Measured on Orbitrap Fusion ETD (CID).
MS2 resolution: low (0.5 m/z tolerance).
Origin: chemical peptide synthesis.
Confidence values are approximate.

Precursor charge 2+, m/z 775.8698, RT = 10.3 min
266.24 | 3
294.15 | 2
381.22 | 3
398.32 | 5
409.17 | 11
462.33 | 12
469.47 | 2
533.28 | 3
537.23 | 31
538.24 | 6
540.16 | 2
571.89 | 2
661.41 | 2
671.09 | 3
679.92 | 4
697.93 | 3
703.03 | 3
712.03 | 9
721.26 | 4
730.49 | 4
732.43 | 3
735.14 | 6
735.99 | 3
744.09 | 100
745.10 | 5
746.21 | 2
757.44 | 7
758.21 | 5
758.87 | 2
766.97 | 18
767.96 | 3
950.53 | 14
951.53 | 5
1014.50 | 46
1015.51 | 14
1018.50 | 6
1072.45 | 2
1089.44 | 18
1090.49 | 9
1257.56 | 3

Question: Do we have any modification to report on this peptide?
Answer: Yes, namely cyclisation to pyroglutamate on the N-terminus, carbamidomethylation on C2 and oxidation on M12.

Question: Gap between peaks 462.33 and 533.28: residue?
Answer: Gap 70.95: alanine (A), residue mass 71.04.

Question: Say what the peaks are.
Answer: {"294.15": "y2 +M(ox)K", "462.33": "y4 +PA", "533.28": "y5 +A", "661.41": "y6 +Q", "1014.50": "y9 +PQQ", "571.89": "y10^2 +K", "409.17": "b3 +(pyro)-QC(cam)H", "537.23": "b4 +K", "1018.50": "b8", "1089.44": "b9 +A", "1257.56": "b11 +PA", "1072.45": "b9-NH3", "381.22": "a3", "766.97": "parent-H2O^2", "538.24": "b4 iso1", "1015.51": "y9 iso1", "1090.49": "b9 iso1"}

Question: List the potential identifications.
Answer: (pyro)-QC(cam)HKPQQQAPAM(ox)K
P(correct): 0.99

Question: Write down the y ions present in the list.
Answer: y2, y4, y5, y6, y9 and y10.